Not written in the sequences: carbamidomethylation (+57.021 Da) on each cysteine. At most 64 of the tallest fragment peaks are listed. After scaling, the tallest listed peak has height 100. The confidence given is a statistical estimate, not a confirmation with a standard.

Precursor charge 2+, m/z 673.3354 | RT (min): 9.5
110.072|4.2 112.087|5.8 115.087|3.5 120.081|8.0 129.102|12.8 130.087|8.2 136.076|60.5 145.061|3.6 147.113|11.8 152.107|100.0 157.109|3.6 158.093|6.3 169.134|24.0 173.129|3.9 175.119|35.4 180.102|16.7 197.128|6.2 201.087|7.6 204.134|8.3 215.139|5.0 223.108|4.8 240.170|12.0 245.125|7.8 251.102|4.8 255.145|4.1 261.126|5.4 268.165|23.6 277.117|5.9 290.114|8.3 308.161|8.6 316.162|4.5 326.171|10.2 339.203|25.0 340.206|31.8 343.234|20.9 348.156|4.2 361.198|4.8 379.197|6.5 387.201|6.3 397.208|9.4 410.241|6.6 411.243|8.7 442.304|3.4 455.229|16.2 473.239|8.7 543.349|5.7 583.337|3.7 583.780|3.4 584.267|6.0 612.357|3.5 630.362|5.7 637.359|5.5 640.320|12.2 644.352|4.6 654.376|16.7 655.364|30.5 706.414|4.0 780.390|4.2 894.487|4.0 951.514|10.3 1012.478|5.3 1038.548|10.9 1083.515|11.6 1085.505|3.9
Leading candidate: GSYSGSTYTVK(+68.03)K (0.99)
Modifications: crotonylation on K11
Monoisotopic mass: 1344.6561 Da
Share of listed intensity explained: 22%
Cleavages seen: 9 of 11
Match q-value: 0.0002
Organism: Escherichia coli
Observed mass: 1344.656 Da
Peak identities: 147.11 -> y1, 343.23 -> y2, 442.30 -> y3, 543.35 -> y4, 706.41 -> y5, 894.49 -> y7, 951.51 -> y8, 1038.55 -> y9, 145.06 -> b2, 129.10 -> y1-H2O, 130.09 -> y1-NH3, 290.11 -> b3-H2O, 136.08 -> immonium Y

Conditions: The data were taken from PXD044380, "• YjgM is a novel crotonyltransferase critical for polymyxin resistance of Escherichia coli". Derived from Escherichia coli. The study asks whether lysine crotonylation occurs in Escherichia coli and how the crotonyltransferase YjgM affects polymyxin resistance through crotonylation of PmrA. Crotonylated peptides were enriched from whole-cell protein digests and analysed by LC-MS/MS. Only one wild-type run is deposited here. Sample conditions: material: whole-cell protein; genotype: wild type; extract: crotonyl-lysine peptide enrichment. Digestion was done with trypsin. MS/MS on Q Exactive, fragmentation by HCD.